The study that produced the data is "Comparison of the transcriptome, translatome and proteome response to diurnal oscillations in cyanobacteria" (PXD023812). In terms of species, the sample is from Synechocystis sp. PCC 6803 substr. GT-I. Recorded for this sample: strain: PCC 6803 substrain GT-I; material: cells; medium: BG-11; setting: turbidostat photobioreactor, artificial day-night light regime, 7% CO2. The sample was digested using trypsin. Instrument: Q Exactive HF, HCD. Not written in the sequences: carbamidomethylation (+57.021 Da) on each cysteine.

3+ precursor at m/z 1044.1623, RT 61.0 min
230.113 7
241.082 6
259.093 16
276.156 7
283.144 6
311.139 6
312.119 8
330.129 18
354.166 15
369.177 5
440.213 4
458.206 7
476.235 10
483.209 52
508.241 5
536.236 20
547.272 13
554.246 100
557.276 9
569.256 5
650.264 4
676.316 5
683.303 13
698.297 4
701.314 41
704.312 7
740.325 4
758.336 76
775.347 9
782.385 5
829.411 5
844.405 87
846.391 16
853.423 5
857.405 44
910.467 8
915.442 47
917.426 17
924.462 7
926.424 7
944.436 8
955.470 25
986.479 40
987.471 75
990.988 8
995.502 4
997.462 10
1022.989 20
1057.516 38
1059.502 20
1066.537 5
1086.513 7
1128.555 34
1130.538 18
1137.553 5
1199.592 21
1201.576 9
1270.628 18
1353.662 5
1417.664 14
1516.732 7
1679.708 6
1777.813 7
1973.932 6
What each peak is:
- 230.113: int(SAA)
- 241.082: int(EE-H2O)
- 259.093: int(EE)
- 276.156: y2
- 312.119: int(EEA-H2O)
- 330.129: int(EEA)
- 354.166: b3
- 369.177: int(APAE)
- 440.213: int(PAEAA)
- 458.206: int(PVGGM[Oxidation])
- 476.235: y4
- 483.209: b4
- 536.236: b5-H2O
- 547.272: y5
- 554.246: b5
- 557.276: int(PVGGM[Oxidation]V)
- 569.256: int(PAEAAE)
- 676.316: y6
- 683.303: b6-H2O
- 701.314: b6
- 740.325: b7-H2O
- 758.336: b7
- 829.411: a8
- 844.405: y8
- 857.405: b8
- 915.442: y9
- 926.424: b9-H2O
- 944.436: b9
- 955.470: y21-CH4SO++
- 986.479: y10
- 987.471: y21++
- 990.988: y22-CH4SO++
- 997.462: b10-H2O
- 1022.989: y22++
- 1057.516: y11
- 1086.513: b11
- 1128.555: y12
- 1199.592: y13
- 1270.628: y14
- 1353.662: b14
- 1417.664: y15
- 1516.732: y16
- 1777.813: y19
- 1973.932: y21
Potential peptides:
1. [Gln->pyro-Glu]-QIEEAFGVSAAAPVGGM[Oxidation]VM[Oxidation]AAAAAAPAEAAEEK, 0.99
Cleavages seen: 23 of 32 | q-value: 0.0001 | Source protein: Large ribosomal subunit protein bL12 (rplL, P23349) | Protein positions: 26-58 | Protein's organism: Synechocystis sp. | Precursor neutral mass: 3129.465 Da